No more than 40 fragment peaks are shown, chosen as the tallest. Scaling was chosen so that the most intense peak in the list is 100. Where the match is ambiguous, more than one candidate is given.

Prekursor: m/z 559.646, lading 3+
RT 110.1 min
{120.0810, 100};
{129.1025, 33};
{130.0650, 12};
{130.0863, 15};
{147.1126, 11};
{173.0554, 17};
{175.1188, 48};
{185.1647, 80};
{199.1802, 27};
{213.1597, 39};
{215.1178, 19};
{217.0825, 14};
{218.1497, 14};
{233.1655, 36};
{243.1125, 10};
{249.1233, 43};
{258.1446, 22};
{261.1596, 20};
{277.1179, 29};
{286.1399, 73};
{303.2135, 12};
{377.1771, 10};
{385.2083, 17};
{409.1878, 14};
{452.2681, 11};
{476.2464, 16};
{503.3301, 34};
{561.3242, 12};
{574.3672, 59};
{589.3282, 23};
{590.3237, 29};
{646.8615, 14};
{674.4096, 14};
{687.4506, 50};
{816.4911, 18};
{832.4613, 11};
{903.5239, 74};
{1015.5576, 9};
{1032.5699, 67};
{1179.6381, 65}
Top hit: DGIVIFESELASLKR (99%)
PTMs: none | Chemical formula: C75H125N19O24 | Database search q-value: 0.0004
Peak labels:
  120.0810 imm(F)
  173.0554 b2
  175.1188 y1
  185.1647 internal IV-CO
  213.1597 internal IV
  217.0825 internal ES
  233.1655 internal IF-CO
  249.1233 internal FE-CO
  258.1446 a3
  261.1596 internal IF
  277.1179 internal FE
  286.1399 b3
  303.2135 y2
  385.2083 b4
  452.2681 y8^2
  503.3301 y4
  574.3672 y5
  590.3237 y10^2
  646.8615 y11^2
  687.4506 y6
  816.4911 y7
  903.5239 y8
  1032.5699 y9
  1179.6381 y10

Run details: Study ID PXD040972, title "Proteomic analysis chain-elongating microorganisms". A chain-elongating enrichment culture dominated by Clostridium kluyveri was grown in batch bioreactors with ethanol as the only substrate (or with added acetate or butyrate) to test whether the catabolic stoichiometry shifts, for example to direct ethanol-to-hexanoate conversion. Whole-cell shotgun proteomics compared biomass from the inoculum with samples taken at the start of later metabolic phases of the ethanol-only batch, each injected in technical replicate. The sample: organism: Clostridium kluyveri-dominated enrichment culture; material: cell pellet; medium: mineral medium. Proteolysis was carried out with trypsin. Run on Q Exactive, fragmented with HCD.